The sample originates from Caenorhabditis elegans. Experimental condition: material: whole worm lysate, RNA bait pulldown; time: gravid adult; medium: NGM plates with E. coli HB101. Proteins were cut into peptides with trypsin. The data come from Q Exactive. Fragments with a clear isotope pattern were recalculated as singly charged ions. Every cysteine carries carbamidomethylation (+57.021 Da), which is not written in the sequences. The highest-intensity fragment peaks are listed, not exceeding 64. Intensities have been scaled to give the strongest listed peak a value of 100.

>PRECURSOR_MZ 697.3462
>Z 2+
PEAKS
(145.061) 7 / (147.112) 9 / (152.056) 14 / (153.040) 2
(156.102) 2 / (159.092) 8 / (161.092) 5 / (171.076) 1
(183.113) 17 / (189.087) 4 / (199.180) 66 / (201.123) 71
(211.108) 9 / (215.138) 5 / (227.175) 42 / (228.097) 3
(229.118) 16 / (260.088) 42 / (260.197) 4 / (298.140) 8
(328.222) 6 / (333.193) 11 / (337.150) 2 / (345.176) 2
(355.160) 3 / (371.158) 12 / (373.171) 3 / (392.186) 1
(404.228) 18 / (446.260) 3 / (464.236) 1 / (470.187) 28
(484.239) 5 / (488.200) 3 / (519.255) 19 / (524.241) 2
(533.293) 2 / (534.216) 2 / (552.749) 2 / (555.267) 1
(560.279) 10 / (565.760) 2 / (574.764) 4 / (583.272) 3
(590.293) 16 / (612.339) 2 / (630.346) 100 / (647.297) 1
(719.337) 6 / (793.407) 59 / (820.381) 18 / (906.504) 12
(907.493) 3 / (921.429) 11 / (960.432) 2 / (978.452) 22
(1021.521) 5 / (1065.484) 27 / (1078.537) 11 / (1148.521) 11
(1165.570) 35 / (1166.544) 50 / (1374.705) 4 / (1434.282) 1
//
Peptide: EVSGDIYPSGELK, firm
PTMs: none
Elemental formula: C61H96N14O23
Calculated mass: 1392.6773 Da
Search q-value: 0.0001
From protein: Glucose-6-phosphate 1-dehydrogenase (gspd-1, Q27464)
Fragment annotation: 147.11 y1; 260.20 y2; 446.26 y4; 533.29 y5; 630.35 y6; 793.41 y7; 1021.52 y9; 1078.54 y10; 1165.57 y11; 229.12 b2; 373.17 b4; 488.20 b5; 612.34 y6-H2O; 211.11 b2-H2O; 298.14 b3-H2O; 355.16 b4-H2O; 470.19 b5-H2O; 583.27 b6-H2O; 201.12 a2; 345.18 a4; 145.06 int(SG); 260.09 int(SGD); 371.16 int(PSGE); 484.24 int(PSGEL)